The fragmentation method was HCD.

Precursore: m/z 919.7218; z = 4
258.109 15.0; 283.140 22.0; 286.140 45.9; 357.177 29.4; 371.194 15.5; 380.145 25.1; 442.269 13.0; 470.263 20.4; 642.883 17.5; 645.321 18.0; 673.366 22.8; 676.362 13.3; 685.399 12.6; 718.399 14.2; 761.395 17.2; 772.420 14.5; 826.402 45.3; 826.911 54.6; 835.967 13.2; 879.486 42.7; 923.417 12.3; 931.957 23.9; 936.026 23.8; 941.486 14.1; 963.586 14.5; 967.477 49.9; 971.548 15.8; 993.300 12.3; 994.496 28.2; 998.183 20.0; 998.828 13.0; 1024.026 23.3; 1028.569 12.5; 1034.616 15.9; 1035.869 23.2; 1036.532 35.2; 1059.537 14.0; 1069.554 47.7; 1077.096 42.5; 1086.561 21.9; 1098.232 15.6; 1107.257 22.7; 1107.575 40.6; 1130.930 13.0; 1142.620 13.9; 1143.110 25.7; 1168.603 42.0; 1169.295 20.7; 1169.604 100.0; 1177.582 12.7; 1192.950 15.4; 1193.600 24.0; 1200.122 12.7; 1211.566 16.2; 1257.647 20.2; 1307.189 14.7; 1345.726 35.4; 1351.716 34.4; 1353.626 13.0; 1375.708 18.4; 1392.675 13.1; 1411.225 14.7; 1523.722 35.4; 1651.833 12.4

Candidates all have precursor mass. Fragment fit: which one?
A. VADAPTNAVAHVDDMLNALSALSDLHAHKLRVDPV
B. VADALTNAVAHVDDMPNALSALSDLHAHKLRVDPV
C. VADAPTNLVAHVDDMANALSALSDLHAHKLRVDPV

The peptide is VADALTNAVAHVDDMPNALSALSDLHAHKLRVDPV (B). The counts of b and y ions that match are 13 for A, 26 for B and 13 for C.

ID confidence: 90%
Peaks accounted for: 963.586 [y8] | 1034.616 [y9] | 642.883 [y11 2+] | 835.967 [y15 2+] | 879.486 [y16 2+] | 936.026 [y17 2+] | 971.548 [y18 2+] | 1028.569 [y19 2+] | 1077.096 [y20 2+] | 718.399 [y20 3+] | 1142.620 [y21 2+] | 1200.122 [y22 2+] | 1257.647 [y23 2+] | 1307.189 [y24 2+] | 1375.708 [y25 2+] | 1411.225 [y26 2+] | 1035.869 [y29 3+] | 1069.554 [y30 3+] | 1107.257 [y31 3+] | 1130.930 [y32 3+] | 1192.950 [y34 3+] | 286.140 [b3] | 357.177 [b4] | 470.263 [b5] | 1392.675 [b14] | 1523.722 [b15] | 1651.833 [y31-NH3 2+] | 994.496 [b20-H2O 2+] | 442.269 [a5] | 258.109 [int ADA] | 283.140 [int PNA] | 371.194 [int ADAL]